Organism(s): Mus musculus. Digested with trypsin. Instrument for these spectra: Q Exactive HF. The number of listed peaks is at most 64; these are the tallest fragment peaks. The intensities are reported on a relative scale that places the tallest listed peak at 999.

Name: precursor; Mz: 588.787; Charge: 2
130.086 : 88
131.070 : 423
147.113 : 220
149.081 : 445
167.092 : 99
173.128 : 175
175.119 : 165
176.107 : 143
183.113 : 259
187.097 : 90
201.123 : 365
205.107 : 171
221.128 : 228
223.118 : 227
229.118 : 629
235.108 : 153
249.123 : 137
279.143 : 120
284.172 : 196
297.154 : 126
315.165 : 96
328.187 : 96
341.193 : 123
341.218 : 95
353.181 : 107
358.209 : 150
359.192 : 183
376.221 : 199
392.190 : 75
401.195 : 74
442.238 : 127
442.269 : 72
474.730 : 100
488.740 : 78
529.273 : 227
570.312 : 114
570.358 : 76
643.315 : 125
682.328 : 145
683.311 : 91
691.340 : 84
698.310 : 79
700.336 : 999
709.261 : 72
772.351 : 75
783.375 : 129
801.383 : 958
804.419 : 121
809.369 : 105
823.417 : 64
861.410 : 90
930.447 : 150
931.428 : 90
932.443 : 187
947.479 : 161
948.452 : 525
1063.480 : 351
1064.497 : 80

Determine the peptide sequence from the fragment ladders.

In neutral form, the 2+ precursor at m/z 588.787 has a mass of 1175.559 Da.

y series | from C-terminus | start H2O + H+ (19.018):
y1 147.113: +128.095 = K
y2 284.172: +137.059 = H
y3 341.193: +57.021 = G
y4 442.238: +101.045 = T
y5 529.273: +87.035 = S
y6 643.315: +114.042 = N
y7 700.336: +57.021 = G
y8 801.383: +101.047 = T
y9 948.452: +147.069 = F
y10 1063.480: +115.028 = D
Subtracting the last y ion from MH+: 113.09 = L/I

The peptide LDFTGNSTGHK is the match, with a theoretical mass of 1175.557 Da. Note that the steps do not separate L from I.

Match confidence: 0.99
Annotation:
ion	m/z
y1-17	130.086
y1	147.113
a2	201.123
internal FT-28	221.128
b2	229.118
internal FT	249.123
y2	284.172
y3	341.193
y8-18^2+	392.190
y8^2+	401.195
y4	442.238
y9^2+	474.730
y5	529.273
y6	643.315
y7-18	682.328
y7-17	683.311
y7	700.336
y8-18	783.375
y8	801.383
y9-18	930.447
y9-17	931.428
y9	948.452
y10	1063.480